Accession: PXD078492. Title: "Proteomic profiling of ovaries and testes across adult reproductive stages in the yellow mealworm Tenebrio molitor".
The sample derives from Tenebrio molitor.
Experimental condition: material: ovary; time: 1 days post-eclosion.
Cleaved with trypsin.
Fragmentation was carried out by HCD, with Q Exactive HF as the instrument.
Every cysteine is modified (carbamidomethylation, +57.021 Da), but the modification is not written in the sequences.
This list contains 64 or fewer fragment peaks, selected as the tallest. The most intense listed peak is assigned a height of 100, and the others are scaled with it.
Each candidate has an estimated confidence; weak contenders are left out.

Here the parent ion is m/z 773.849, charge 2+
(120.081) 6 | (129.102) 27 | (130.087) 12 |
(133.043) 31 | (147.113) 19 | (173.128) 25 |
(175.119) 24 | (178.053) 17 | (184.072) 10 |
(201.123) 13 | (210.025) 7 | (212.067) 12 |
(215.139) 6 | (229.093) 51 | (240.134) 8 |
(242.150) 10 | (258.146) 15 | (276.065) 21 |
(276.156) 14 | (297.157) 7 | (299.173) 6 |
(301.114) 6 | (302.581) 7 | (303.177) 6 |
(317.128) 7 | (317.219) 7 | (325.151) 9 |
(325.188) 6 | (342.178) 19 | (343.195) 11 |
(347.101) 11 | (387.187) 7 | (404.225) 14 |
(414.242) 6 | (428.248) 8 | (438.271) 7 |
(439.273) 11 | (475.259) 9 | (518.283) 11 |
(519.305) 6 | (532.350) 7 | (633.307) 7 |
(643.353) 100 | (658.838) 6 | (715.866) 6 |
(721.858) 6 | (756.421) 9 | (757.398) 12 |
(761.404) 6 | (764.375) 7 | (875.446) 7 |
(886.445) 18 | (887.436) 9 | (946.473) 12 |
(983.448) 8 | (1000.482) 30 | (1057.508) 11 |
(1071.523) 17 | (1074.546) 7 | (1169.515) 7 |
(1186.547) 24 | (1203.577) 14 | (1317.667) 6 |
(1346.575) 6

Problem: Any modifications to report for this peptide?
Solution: Nope.

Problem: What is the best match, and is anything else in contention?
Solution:
1. SLCDANNEPAATQR (almost certain, 99%)

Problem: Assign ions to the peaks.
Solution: 133.04: immonium C(cam); 173.13: a_2+; 175.12: y_1+; 201.12: b_2+; 240.13: int PAA; 301.11: int DAN; 303.18: y_2+; 347.10: int CDA; 404.23: y_3+; 475.26: y_4+; 643.35: y_6+; 886.45: y_8+; 983.45: y_9-NH3+; 1000.48: y_9+; 1071.52: y_10+; 1169.52: y_11-NH3+; 1186.55: y_11+; 1346.58: y_12+
Likely interfering peptide: NNLEQANKDLEEK/2 at m/z 772.88, with 147.11: y_1+; 229.09: b_2+; 276.16: y_2+; 342.18: b_3+; 518.28: y_4+; 633.31: y_5+; 761.40: y_6+; 875.45: y_7+; 1074.55: y_9+; 1203.58: y_10+